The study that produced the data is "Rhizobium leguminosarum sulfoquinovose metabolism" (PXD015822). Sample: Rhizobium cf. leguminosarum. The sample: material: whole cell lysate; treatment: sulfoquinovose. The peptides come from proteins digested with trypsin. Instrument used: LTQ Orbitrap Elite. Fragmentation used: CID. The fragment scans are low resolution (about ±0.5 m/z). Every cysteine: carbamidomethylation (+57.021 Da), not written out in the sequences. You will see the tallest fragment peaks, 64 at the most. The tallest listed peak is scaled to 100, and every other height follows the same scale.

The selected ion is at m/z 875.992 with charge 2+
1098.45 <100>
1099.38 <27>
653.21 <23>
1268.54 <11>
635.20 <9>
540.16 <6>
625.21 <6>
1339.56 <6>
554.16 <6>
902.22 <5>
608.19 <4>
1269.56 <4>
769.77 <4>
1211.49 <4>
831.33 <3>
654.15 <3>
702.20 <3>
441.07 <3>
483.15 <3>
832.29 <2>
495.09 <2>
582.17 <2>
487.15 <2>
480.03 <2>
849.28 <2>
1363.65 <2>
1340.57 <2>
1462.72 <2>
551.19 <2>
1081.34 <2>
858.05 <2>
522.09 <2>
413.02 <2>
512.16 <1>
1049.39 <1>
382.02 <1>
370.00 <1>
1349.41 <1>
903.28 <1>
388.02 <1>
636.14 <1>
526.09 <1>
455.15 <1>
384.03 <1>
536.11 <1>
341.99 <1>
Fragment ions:
- 487.15: y4
- 702.20: y6 +SQ
- 902.22: y8 +AE
- 1098.45: y10 +PV
- 1211.49: y11 +I
- 1268.54: y12 +G
- 1339.56: y13 +A
- 769.77: y16^2 +AGA
- 483.15: b6
- 540.16: b7 +G
- 653.21: b8 +I
- 1363.65: b15
- 1462.72: b16 +V
- 635.20: b8-H2O
- 625.21: a8
- 636.14: b8-H2O iso1
- 654.15: b8 iso1
- 903.28: y8 iso1
- 1099.38: y10 iso1
- 1269.56: y12 iso1
- 1340.57: y13 iso1
Sequences that fit:
  LVAGAAGIPVAESQVVNR, 99%
Backbone bonds with an ion: 10 of 17
Residues whose order the peaks leave open: L1-V2, A3-A5, P9-V10, A11-E12, S13-Q14, N17-R18